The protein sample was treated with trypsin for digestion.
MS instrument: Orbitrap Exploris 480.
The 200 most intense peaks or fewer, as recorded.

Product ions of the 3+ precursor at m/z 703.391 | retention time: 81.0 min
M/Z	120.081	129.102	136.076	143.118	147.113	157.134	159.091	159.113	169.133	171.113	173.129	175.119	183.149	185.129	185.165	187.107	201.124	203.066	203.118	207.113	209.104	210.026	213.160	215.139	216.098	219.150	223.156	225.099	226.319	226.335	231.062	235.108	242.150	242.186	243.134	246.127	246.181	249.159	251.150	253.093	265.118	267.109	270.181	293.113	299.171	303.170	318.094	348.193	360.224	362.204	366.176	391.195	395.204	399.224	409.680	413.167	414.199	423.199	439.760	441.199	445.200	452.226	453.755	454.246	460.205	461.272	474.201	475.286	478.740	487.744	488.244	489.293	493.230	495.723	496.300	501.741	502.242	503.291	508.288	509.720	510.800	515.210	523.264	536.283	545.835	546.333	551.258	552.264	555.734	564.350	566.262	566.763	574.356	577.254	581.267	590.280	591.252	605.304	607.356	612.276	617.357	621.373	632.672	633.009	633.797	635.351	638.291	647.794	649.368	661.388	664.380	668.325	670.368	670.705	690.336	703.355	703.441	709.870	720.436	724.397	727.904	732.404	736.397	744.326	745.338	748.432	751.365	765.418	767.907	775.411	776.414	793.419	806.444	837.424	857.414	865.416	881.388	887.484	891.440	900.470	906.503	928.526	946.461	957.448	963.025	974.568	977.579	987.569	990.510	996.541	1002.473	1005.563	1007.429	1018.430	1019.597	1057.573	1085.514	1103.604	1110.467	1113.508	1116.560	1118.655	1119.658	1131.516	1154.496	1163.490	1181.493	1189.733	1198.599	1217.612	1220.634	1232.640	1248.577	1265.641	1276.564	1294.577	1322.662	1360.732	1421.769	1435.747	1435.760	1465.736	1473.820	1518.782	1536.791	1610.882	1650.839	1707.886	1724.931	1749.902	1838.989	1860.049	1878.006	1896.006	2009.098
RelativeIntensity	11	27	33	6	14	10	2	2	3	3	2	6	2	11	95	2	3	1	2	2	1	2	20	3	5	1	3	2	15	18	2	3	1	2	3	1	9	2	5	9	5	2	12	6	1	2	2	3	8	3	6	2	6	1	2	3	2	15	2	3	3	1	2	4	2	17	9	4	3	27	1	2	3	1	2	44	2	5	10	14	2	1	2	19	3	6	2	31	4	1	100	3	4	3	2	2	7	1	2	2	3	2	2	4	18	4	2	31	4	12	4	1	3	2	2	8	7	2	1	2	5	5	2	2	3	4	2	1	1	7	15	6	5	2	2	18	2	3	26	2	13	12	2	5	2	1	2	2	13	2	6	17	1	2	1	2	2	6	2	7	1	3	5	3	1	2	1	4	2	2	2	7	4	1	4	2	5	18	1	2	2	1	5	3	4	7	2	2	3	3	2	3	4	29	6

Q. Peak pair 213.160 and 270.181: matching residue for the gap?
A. A residue mass of 57.021, that of glycine (G), matches the observed gap of 57.021.

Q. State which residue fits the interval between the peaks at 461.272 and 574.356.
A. The distance between the peaks is 113.084, which fits the residue mass of leucine or isoleucine (L/I), 113.084.

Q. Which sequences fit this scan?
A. VIGIDHIKELVDDSITNVK (confidence 99%)

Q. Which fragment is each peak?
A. y1 = 147.113 | y2 = 246.181 | y3 = 360.224 | y4 = 461.272 | y5 = 574.356 | y6 = 661.388 | y7 = 776.414 | y8 = 891.440 | y9 = 990.510 | y10 = 1103.604 | y11 = 1232.640 | y12 = 1360.732 | y13 = 1473.820 | y14 = 1610.882 | y16 = 1838.989 | y17 = 1896.006 | y17^3+ = 632.672 | y18 = 2009.098 | y18^3+ = 670.368 | b2 = 213.160 | b3 = 270.181 | b6 = 635.351 | b7 = 748.432 | b9 = 1005.563 | b9^2+ = 503.291 | b10 = 1118.655 | b13^2+ = 724.397 | b14^2+ = 767.907 | y1-H2O = 129.102 | y15-H2O = 1707.886 | y17-H2O = 1878.006 | y18-NH3^2+ = 996.541 | b9-H2O = 987.569 | a2 = 185.165 | a3 = 242.186 | a6 = 607.356 | a7 = 720.436 | a9 = 977.579 | internal DDS = 318.094 | internal IDH = 366.176 | internal IGID = 399.224 | internal GIDH = 423.199 | internal HIKE = 508.288 | y17^3+ isotope = 633.009 | y18^3+ isotope = 670.705